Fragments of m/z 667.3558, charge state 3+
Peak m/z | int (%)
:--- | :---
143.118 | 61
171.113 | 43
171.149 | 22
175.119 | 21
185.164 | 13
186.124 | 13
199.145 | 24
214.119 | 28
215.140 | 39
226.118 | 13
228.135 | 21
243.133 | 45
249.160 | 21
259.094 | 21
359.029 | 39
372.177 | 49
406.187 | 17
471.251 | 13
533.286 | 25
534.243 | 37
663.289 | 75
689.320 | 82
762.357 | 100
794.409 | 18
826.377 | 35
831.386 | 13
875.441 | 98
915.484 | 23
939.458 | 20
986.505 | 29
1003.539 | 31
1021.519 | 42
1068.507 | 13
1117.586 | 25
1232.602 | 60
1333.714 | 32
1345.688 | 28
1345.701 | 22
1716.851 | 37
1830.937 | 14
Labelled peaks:
- a2, 143.118
- b2, 171.113
- y1, 175.119
- int. IE-CO, 215.140
- int. IE, 243.133
- int. EE, 259.094
- int. IEE, 372.177
- y3, 406.187
- y4, 534.243
- y5, 663.289
- y6, 762.357
- y13++, 794.409
- y7, 875.441
- y15++, 915.484
- y8-NH3, 986.505
- y8, 1003.539
- y9, 1117.586
- y10, 1232.602
- y11, 1345.688
- y14, 1716.851
Proposed sequence: AVIEEILDNKLVEQC(cam)AR
Assignment confidence: confident
Chemical formula: C85H146N24O29S; Theoretical neutral mass: 1999.0408 Da; Explained intensity: 63%; Backbone bonds with an ion: 13 of 16; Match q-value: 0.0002; Organism: Verticillium dahliae; Neutral mass: 1999.046 Da; Residues whose order the peaks leave open: A1-V2, E5-I6, C15-A16

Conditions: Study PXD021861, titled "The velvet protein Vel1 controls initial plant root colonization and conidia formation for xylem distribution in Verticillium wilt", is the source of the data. Taxonomy: Verticillium dahliae JR2. Experimental condition: strain: JR2; material: mycelium; medium: potato dextrose medium; time: 72 h growth; extract: GFP-Trap affinity pull-down. Enzyme: trypsin. MS used: Q Exactive HF. These are deconvoluted peaks, so an ion of higher charge, the precursor included, can appear at its 1+ m/z.